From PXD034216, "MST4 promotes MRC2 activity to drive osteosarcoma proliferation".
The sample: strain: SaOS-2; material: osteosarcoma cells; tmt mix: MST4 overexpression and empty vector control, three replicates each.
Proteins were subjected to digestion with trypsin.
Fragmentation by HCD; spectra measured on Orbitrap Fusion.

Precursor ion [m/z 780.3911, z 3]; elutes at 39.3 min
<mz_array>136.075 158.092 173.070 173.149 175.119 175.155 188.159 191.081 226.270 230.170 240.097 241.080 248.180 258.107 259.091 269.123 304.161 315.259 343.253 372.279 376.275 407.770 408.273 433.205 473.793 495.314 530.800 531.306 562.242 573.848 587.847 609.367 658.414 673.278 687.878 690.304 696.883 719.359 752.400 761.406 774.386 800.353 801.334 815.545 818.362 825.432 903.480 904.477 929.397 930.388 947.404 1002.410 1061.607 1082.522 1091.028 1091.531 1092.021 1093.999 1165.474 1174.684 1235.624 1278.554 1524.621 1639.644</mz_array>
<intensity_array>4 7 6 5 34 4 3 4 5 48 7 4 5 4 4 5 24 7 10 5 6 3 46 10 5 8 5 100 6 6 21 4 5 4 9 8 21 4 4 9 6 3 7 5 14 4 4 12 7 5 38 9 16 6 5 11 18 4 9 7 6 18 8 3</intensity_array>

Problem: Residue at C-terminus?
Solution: Arginine (R).

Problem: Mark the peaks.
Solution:
175.119,y1 +R
304.161,y2 +E
433.205,y3 +E
562.242,y4 +E
690.304,y5 +Q
818.362,y6 +Q
947.404,y7 +E
1165.474,y8 +W[Dioxidation]
1278.554,y9 +L
1524.621,y11 +MD
1639.644,y12 +D
343.253,b1 +[TMT6plex]-I
815.545,b3 +K[TMT6plex]D
408.273,b3 2+
473.793,b4 2+ +M
1061.607,b5 +D
531.306,b5 2+
1174.684,b6 +L
587.847,b6 2+
696.883,b7 2+ +W[Dioxidation]
761.406,b8 2+ +E
825.432,b9 2+ +Q
158.092,y1-NH3
673.278,y5-NH3
800.353,y6-H2O
801.334,y6-NH3
929.397,y7-H2O
687.878,b7-H2O 2+
752.400,b8-H2O 2+
315.259,a1
774.386,parent-H2O 3+
240.097,internal EQ-H2O
241.080,internal EE-H2O
258.107,internal EQ
259.091,internal EE
719.359,internal K[TMT6plex]DMD
230.170,whole tag

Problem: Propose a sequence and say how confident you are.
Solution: [TMT6plex]-IK[TMT6plex]DMDLW[Dioxidation]EQQEEER, 90%